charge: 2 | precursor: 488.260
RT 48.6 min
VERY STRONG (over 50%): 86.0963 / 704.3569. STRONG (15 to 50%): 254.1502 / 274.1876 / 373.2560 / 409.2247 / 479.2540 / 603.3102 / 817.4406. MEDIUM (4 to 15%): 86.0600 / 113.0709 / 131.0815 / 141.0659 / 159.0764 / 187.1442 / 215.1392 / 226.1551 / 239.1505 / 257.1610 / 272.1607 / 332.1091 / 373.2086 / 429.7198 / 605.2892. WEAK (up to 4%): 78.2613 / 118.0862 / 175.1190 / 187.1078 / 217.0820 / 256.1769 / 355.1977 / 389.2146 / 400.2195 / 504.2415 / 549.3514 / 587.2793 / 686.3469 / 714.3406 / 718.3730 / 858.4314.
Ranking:
* GTITDDVRV, probability 99%
Modified residues: none | Molecular formula: C40H70N12O16 | Share of listed intensity explained: 90% | Backbone bonds with an ion: 6 of 8 | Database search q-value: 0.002 | Protein: Large ribosomal subunit protein eL18 (RPL18, Q07020) | Position in protein: 84-92 | Organism: Homo sapiens
Fragment annotation:
86.0963 imm. L/I
118.0862 y1
131.0815 a2
141.0659 b2-H2O
159.0764 b2
187.1442 int(TI-CO)
215.1392 int(TI)
217.0820 int(TD)
254.1502 b3-H2O
256.1769 y2-H2O
257.1610 y2-NH3
272.1607 b3
274.1876 y2
332.1091 int(TDD)
355.1977 b4-H2O
373.2086 b4
373.2560 y3
400.2195 y7-H2O++
409.2247 y7++
429.7198 b8++
479.2540 precursor-H2O++
603.3102 y5
686.3469 y6-H2O
704.3569 y6
817.4406 y7
858.4314 b8

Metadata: The sample is from Homo sapiens. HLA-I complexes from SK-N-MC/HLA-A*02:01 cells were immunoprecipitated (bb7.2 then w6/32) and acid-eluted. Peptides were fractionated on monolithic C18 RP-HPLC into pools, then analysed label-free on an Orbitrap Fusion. These are peptides measured without any protease digest. Acquired on Orbitrap Fusion with HCD.